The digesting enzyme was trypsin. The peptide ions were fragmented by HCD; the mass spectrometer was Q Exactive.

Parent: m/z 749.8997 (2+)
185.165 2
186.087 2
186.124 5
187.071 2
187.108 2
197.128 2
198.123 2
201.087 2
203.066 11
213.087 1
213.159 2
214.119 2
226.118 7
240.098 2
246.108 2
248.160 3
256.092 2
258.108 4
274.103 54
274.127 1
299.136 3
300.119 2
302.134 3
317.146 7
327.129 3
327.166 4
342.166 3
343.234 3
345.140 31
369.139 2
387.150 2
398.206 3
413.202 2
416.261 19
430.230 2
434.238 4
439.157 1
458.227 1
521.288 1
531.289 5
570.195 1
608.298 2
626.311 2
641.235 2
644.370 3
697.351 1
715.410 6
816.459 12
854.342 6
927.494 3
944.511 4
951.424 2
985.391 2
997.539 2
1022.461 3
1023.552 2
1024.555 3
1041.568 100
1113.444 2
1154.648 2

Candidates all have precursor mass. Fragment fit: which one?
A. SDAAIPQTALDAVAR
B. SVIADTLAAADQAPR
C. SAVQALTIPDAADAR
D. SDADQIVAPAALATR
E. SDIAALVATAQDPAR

A, that is, SDAAIPQTALDAVAR. Matched ions (b and y): 13 for A, 1 for B, 0 for C, 2 for D and 4 for E.

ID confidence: 0.99
Peaks accounted for: {"187.071": "int DA", "198.123": "int PQ-CO", "203.066": "b2+", "226.118": "int PQ", "246.108": "a3+", "256.092": "b3-H2O+", "258.108": "int DAA", "274.103": "b3+", "317.146": "a4+", "327.129": "b4-H2O+", "327.166": "int PQT", "345.140": "b4+", "398.206": "int PQTA", "416.261": "y4+", "430.230": "a5+", "458.227": "b5+", "521.288": "y10++", "531.289": "y5+", "626.311": "int PQTALD", "644.370": "y6+", "715.410": "y7+", "816.459": "y8+", "927.494": "y9-NH3+", "944.511": "y9+", "1023.552": "y10-H2O+", "1041.568": "y10+", "1154.648": "y11+"}